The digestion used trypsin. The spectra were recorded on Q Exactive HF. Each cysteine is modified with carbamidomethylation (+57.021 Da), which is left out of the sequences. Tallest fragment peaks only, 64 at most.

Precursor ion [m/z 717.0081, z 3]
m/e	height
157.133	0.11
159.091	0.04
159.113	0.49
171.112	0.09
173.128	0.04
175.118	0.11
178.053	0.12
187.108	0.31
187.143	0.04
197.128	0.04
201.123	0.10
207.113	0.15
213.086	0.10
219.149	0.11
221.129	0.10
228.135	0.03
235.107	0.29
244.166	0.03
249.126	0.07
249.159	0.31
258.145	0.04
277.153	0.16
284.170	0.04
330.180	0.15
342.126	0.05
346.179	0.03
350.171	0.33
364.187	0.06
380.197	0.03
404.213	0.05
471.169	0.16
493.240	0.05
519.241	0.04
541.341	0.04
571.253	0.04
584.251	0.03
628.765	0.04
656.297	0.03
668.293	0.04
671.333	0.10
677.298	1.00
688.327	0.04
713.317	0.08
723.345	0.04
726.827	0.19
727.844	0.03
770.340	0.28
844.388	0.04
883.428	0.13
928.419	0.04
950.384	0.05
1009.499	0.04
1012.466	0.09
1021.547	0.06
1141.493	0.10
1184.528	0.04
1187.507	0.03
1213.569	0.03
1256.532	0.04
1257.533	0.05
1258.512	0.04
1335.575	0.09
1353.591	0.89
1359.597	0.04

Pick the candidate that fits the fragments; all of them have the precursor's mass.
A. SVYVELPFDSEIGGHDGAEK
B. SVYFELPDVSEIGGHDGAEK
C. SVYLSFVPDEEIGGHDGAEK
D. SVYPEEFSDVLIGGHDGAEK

C: SVYLSFVPDEEIGGHDGAEK. How many b and y ions match? 9 for A, 9 for B, 16 for C and 8 for D.

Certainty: near certain, 99%
Marked peaks:
* 677.298 = y13^2
* 1353.591 = y13
* 159.113 = a2
* 350.171 = b3
* 187.108 = b2
* 249.159 = internal-YL-CO
* 235.107 = internal-SF
* 770.340 = y8
* 726.827 = y14^2
* 277.153 = internal-YL
* 471.169 = internal-PDEE
* 207.113 = internal-SF-CO
* 883.428 = y9
* 213.086 = internal-PD
* 201.123 = internal-LS
* 1141.493 = y11
* 171.112 = internal-IG
* 1012.466 = y10
* 1335.575 = y13-H2O
* 713.317 = y7
* 364.187 = internal-YLS
* 404.213 = y4
* 342.126 = internal-PDE
* 1257.533 = y12 isotope
* 173.128 = internal-LS-CO
* 628.765 = y12^2
* 258.145 = y2-H2O
* 668.293 = y13-H2O^2
* 928.419 = b18-H2O^2
* 519.241 = y5
* 571.253 = y11^2
* 197.128 = internal-VP
* 1256.532 = y12
* 228.135 = internal-IGG
* 584.251 = internal-PDEEI
* 656.297 = y6